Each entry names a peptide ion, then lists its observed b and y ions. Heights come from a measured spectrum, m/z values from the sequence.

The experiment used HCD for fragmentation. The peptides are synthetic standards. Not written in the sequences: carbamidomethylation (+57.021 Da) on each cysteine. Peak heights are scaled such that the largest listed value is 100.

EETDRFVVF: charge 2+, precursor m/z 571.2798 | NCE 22
(166.09,100) = y1,(259.09,12) = b2,(265.15,74) = y2,(364.22,2) = y3,
(389.67,3) = b6²⁺,(439.21,29) = b7²⁺,(488.74,39) = b8²⁺,(631.27,3) = b5,
(667.39,2) = y5,(778.34,9) = b6,(782.42,5) = y6,(877.41,98) = b7,
(883.47,26) = y7,(976.47,71) = b8

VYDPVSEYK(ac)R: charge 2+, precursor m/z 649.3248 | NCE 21
(175.12,4) = y1,(263.14,38) = b2,(345.22,3) = y2,(378.17,65) = b3,
(460.75,76) = y7²⁺,(475.22,4) = b4,(508.29,9) = y3,(518.26,70) = y8²⁺,
(574.29,11) = b5,(599.79,10) = y9²⁺,(637.33,7) = y4,(661.32,3) = b6,
(724.36,30) = y5,(790.36,4) = b7,(823.43,6) = y6,(920.48,100) = y7,
(953.43,2) = b8,(1035.51,74) = y8,(1123.53,2) = b9,(1198.57,5) = y9

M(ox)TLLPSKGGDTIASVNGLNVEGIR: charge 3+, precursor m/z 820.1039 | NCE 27
(175.12,18) = y1,(249.09,63) = b2,(288.20,4) = y2,(345.22,25) = y3,
(362.17,58) = b3,(474.27,21) = y4,(475.26,68) = b4,(486.27,9) = y9²⁺,
(508.76,2) = b10²⁺,(535.80,4) = y10²⁺,(559.28,26) = b11²⁺,(573.34,16) = y5,
(615.82,18) = b12²⁺,(651.34,19) = b13²⁺,(687.38,47) = y6,(694.86,14) = b14²⁺,
(800.46,23) = y7,(829.92,11) = b17²⁺,(857.48,61) = y8,(901.48,4) = b9,
(971.53,100) = y9,(992.53,33) = y20²⁺,(993.02,51) = b20²⁺,(1049.07,14) = y21²⁺,
(1070.60,16) = y10,(1105.61,5) = y22²⁺,(1117.56,33) = b11,(1157.63,39) = y11,
(1228.66,23) = y12,(1230.64,18) = b12,(1301.68,9) = b13,(1388.71,4) = b14

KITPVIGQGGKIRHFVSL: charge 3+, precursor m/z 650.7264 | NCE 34
(110.07,35) = imm H,(132.10,35) = y1,(219.13,52) = y2,(242.19,43) = b2,
(343.23,39) = b3,(539.36,13) = b5,(557.33,9) = y10²⁺,(602.33,13) = y5,
(649.87,43) = y12²⁺,(652.44,9) = b6,(706.41,52) = y13²⁺,(755.95,13) = y14²⁺,
(758.43,26) = y6,(804.47,100) = y15²⁺,(816.99,9) = b15²⁺,(855.00,65) = y16²⁺,
(871.51,17) = y7,(911.54,13) = y17²⁺,(1056.63,9) = y9,(1113.65,35) = y10,
(1241.71,9) = y11,(1298.73,35) = y12,(1411.82,9) = y13

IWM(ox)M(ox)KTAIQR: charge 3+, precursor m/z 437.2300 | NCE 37
(175.12,36) = y1,(294.68,1) = y5²⁺,(300.17,4) = b2,(303.18,22) = y2,
(358.72,6) = y6²⁺,(416.26,26) = y3,(432.24,9) = y7²⁺,(447.21,1) = b3,
(487.30,59) = y4,(505.76,10) = y8²⁺,(588.35,100) = y5,(598.80,5) = y9²⁺,
(716.44,44) = y6,(863.48,9) = y7

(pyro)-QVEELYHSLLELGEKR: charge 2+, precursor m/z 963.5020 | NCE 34
(175.12,30) = y1,(211.11,12) = b2,(303.21,41) = y2,(340.15,42) = b3,
(432.26,3) = y3,(469.19,97) = b4,(489.28,22) = y4,(522.81,1) = y9²⁺,
(582.28,31) = b5,(591.34,43) = y10²⁺,(602.36,33) = y5,(672.87,16) = y11²⁺,
(729.41,11) = y12²⁺,(731.40,26) = y6,(745.34,5) = b6,(793.93,9) = y13²⁺,
(844.49,32) = y7,(858.45,3) = y14²⁺,(882.40,20) = b7,(957.57,37) = y8,
(969.43,18) = b8,(1044.60,100) = y9,(1082.52,7) = b9,(1181.66,75) = y10,
(1195.60,8) = b10,(1324.64,8) = b11,(1344.73,36) = y11,(1437.73,3) = b12,
(1457.81,6) = y12,(1494.75,1) = b13,(1586.85,2) = y13,(1623.79,4) = b14,
(1751.89,2) = b15

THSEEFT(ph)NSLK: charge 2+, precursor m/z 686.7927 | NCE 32
(147.11,17) = y1,(239.11,100) = b2,(260.20,8) = y2,(326.15,11) = b3,
(455.19,5) = b4,(461.27,8) = y4,(584.23,7) = b5,(636.27,9) = y10²⁺,
(1134.47,25) = y9

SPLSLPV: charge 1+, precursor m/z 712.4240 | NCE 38
(185.09,27) = b2,(215.14,100) = y2,(298.18,63) = b3,(328.22,16) = y3,
(385.21,90) = b4,(498.29,27) = b5

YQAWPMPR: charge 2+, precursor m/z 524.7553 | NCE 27
(175.12,3) = y1,(250.64,3) = y4²⁺,(272.17,5) = y2,(292.13,47) = b2,
(363.17,34) = b3,(403.21,1) = y3,(500.26,68) = y4,(549.25,4) = b4,
(686.34,29) = y5,(757.38,100) = y6,(885.44,3) = y7

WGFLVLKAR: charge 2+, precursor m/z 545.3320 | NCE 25
(175.12,13) = y1,(244.11,53) = b2,(246.16,18) = y2,(293.71,1) = y5²⁺,
(350.25,12) = y6²⁺,(374.25,28) = y3,(391.18,65) = b3,(423.78,69) = y7²⁺,
(452.29,55) = y8²⁺,(487.34,83) = y4,(504.26,23) = b4,(586.40,100) = y5,
(603.33,19) = b5,(699.49,76) = y6,(716.41,8) = b6,(844.51,3) = b7,
(846.56,31) = y7,(903.58,45) = y8